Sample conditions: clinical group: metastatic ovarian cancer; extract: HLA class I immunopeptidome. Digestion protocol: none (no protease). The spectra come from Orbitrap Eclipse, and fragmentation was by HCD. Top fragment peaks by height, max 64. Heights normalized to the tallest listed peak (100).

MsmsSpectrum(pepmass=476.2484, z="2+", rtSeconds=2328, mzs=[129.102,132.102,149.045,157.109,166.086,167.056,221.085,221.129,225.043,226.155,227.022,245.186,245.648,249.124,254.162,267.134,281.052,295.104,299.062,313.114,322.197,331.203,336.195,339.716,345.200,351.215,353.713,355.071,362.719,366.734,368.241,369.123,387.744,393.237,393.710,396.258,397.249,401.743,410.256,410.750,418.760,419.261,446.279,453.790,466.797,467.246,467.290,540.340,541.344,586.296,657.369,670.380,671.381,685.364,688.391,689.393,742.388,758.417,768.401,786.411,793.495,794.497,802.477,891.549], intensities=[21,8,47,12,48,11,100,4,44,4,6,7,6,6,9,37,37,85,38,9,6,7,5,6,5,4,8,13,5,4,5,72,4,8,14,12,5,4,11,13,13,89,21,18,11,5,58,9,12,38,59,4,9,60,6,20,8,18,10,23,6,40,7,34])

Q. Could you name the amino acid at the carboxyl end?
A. F, that is, phenylalanine.

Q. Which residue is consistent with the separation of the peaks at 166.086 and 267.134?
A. The gap is 101.048, which matches threonine (T), residue mass 101.048.

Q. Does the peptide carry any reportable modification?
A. The answer is no.

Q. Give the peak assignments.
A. 166.086 y1 +F | 267.134 y2 +T | 254.162 b2 +RP | 586.296 b6 | 685.364 b7 +V | 786.411 b8 +T | 393.710 b8++ | 249.124 y2-H2O | 768.401 b8-H2O | 657.369 a7 | 758.417 a8 | 467.246 precursor-H2O++

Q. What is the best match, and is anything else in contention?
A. RPSTSGVTF, probability 99%